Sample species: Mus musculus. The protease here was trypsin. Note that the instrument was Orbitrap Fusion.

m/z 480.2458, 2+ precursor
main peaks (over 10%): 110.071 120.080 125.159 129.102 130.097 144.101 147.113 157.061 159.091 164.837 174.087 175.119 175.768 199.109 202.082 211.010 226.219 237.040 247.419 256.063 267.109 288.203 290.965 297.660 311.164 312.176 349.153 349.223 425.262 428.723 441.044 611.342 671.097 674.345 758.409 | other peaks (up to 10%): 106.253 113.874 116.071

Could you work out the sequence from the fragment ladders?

The neutral mass calculated from the precursor m/z 480.2458 and charge 2+ is 958.477 Da.

From the C-terminus, the y series, with water plus one proton (19.018) as its origin:
y1 175.119: +156.101 = R
y2 312.176: +137.057 = H
y3 425.262: +113.086 = L/I
y4 611.342: +186.080 = W
y5 758.409: +147.067 = F
Difference between MH+ and the last y ion: 201.08 = a gap that may be N + S (this step gives no order)

b ladder, starting at 1.007 for a proton, read from the N-terminus:
b2 202.082: +201.075 = a gap that may be N + S (this step gives no order)
b3 349.153: +147.071 = F

Result: [201.075]FWLHR, incomplete where a mass is shown. L = Leu or Ile.

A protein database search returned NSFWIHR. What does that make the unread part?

NS accounts for the 201.075 gap (calc. 201.075).
Calculated mass 958.477 Da; observed 958.477 Da.

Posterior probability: 95%
Identified fragments:
immonium H: 110.071
immonium F: 120.080
immonium W: 159.091
a2: 174.087
y1: 175.119
b2: 202.082
y4-17^2: 297.660
y2: 312.176
b3: 349.153
y3: 425.262
y4: 611.342
y5: 758.409